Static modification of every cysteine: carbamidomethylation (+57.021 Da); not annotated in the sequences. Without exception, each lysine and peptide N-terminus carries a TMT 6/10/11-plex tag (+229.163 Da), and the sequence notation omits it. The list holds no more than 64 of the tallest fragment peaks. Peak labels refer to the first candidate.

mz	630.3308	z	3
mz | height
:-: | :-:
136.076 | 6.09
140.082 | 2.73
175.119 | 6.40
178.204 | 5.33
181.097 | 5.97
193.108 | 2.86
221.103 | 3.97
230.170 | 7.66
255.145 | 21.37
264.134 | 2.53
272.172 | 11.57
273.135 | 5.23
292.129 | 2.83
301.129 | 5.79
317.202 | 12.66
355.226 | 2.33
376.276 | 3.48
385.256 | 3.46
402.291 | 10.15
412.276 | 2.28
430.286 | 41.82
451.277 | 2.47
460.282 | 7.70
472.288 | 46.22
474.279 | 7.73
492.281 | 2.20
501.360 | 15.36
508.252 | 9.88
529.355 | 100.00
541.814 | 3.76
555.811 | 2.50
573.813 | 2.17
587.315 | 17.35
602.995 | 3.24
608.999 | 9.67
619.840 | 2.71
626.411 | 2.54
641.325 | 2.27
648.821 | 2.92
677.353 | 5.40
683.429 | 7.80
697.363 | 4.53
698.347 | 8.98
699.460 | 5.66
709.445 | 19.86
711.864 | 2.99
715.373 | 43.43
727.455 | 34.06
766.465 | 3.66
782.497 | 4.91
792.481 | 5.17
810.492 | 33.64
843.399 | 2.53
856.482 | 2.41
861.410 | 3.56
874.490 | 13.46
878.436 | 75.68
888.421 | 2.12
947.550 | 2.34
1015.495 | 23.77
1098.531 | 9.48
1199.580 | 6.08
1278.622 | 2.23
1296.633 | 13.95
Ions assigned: 175.119 [y1+ +R], 272.172 [y2+ +P], 385.256 [y3+ +L], 472.288 [y4+ +S], 587.315 [y5+ +D], 715.373 [y6+ +Q], 878.436 [y7+ +Y], 1015.495 [y8+ +H], 508.252 [y8++], 317.202 [b1+ +S], 430.286 [b2+ +I], 529.355 [b3+ +V], 626.411 [b4+ +P], 727.455 [b5+ +T], 874.490 [b6+ +M(+15.99)], 255.145 [y2-NH3+], 697.363 [y6-H2O+], 698.347 [y6-NH3+], 861.410 [y7-NH3+], 1098.531 [y9-CH4SO+], 1199.580 [y10-CH4SO+], 1296.633 [y11-CH4SO+], 412.276 [b2-H2O+], 709.445 [b5-H2O+], 810.492 [b6-CH4SO+], 856.482 [b6-H2O+], 947.550 [b7-CH4SO+], 402.291 [a2+], 501.360 [a3+], 699.460 [a5+], 608.999 [precursor-CH4SO+++], 264.134 [internal-YQ-CO], 273.135 [internal-HY-CO], 292.129 [internal-YQ], 301.129 [internal-HY], 136.076 [imm. Y], 230.170 [cleaved tag]
Rank 1: SIVPTM(+15.99)HYQDSLPR, almost certain
Chemical formula: C80[13C]4H134N21[15N]O25S; Explained intensity: 86%; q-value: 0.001; Protein match: Carnitine O-palmitoyltransferase 2, mitochondrial (Cpt2, P52825); Order not fixed by the main ion series: none

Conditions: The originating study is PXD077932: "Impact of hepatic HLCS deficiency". Sampled organism(s): Mus musculus. The sample: run type: fraction series; material: liver; genotype: Hlcs floxed; time: 24 h fasted; tmt mix: eGFP-injected control and iCre-injected Hlcs liver knockout; fraction: 2. The digest was prepared with trypsin. Note that the data were acquired on Orbitrap Fusion Lumos with HCD fragmentation.